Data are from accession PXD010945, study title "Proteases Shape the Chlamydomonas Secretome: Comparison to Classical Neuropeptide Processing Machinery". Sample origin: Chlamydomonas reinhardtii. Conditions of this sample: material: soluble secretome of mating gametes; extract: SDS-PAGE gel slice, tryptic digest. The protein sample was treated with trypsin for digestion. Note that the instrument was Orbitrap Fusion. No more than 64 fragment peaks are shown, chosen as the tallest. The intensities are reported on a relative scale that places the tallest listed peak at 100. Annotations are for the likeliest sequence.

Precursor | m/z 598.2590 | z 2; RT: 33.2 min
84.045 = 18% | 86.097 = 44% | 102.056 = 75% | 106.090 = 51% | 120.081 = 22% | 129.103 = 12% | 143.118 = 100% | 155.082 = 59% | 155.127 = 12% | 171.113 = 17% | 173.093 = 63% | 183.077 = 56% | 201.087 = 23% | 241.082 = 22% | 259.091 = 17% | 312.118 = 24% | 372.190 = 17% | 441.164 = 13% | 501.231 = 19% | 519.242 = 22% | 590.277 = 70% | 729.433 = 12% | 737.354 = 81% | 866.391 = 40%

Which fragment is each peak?
y4	519.242
y5	590.277
y6	737.354
y7	866.391
b2	201.087
y1-H2O	129.103
y3-H2O	372.190
y4-H2O	501.231
b2-H2O	183.077
b3-H2O	312.118
b4-H2O	441.164
a1	102.056
a2	173.093
internal EE-H2O	241.082
internal EE	259.091
immonium E-H2O	84.045
immonium F	120.081

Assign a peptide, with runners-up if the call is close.
#1 EAEEFAEQDK (confident, 99%)